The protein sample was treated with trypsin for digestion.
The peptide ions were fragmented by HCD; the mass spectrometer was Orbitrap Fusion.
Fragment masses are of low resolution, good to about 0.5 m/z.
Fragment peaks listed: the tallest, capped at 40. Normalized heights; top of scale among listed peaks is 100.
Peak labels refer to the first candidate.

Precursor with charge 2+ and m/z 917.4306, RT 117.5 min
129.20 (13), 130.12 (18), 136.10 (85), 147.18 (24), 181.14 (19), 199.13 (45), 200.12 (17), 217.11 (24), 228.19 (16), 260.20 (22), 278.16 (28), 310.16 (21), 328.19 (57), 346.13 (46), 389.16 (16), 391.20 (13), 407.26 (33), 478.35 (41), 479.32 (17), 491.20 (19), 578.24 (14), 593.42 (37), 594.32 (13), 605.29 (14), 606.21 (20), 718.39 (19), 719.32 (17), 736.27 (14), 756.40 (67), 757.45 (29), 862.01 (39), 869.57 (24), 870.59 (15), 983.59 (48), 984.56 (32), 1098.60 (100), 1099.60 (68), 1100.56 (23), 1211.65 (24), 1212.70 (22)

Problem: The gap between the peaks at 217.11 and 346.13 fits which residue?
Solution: A residue mass of 129.04, that of glutamate (E), matches the observed gap of 129.02.

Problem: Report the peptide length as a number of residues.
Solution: 15 amino acid residues.

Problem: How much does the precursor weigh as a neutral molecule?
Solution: It comes to 1832.847 Da, via (m/z − 1.00728) × 2.

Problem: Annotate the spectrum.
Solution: 147.18 is y1; 260.20 is y2; 407.26 is y3; 478.35 is y4; 593.42 is y5; 756.40 is y6; 869.57 is y7; 983.59 is y8; 1098.60 is y9; 1211.65 is y10; 217.11 is b2; 346.13 is b3; 736.27 is b6; 129.20 is y1-H2O; 130.12 is y1-NH3; 199.13 is b2-H2O; 328.19 is b3-H2O; 491.20 is b4-H2O; 605.29 is b5-H2O; 606.21 is b5-NH3; 718.39 is b6-H2O; 136.10 is Y immonium; 479.32 is y4 iso1; 594.32 is y5 iso1; 757.45 is y6 iso1; 870.59 is y7 iso1; 984.56 is y8 iso1; 1099.60 is y9 iso1; 1212.70 is y10 iso1

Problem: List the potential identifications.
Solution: ESEYNLDNLYDAFLK
Reliability: 99%

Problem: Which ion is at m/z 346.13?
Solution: Peak m/z 346.13 -> b3: the first 3 residues (ESE), charge 1+.